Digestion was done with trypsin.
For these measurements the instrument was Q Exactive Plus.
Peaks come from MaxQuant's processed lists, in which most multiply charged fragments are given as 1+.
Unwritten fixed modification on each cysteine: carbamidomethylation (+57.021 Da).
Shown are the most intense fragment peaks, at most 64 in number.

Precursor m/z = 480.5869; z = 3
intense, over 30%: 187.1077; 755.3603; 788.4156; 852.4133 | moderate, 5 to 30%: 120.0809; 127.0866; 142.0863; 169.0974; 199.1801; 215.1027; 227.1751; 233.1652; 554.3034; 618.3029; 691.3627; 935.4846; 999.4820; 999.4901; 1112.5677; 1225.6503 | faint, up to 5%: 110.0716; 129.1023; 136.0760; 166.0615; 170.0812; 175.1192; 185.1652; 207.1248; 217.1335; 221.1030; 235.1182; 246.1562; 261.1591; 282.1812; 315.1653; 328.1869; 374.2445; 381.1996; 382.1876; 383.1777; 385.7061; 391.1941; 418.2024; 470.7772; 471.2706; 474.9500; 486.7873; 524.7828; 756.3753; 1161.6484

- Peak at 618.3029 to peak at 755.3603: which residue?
  The observed gap, 137.0574, agrees with the residue mass of histidine (H), 137.0589.

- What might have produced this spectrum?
  DVILFPHM[Oxidation]RPQA
Certainty: 0.95

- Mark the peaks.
  110.0716 Imm-H, 120.0809 Imm-F, 187.1077 a2, 199.1801 internal IL-28, 207.1248 internal PH-28, 215.1027 b2, 227.1751 internal IL, 233.1652 internal LF-28, 235.1182 internal PH, 261.1591 internal LF, 315.1653 y3, 328.1869 b3, 374.2445 internal ILF, 382.1876 internal FPH, 471.2706 y4, 554.3034 y5-64, 618.3029 y5, 691.3627 y6-64, 755.3603 y6, 788.4156 y7-64, 852.4133 y7, 935.4846 y8-64, 999.4820 y8, 1112.5677 y9, 1161.6484 y10-64, 1225.6503 y10

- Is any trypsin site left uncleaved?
  Zero.

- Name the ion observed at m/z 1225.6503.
  The peak at m/z 1225.6503 is y10: the last 10 residues (ILFPHMRPQA), charge 1+.

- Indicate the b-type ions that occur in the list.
  b2 and b3.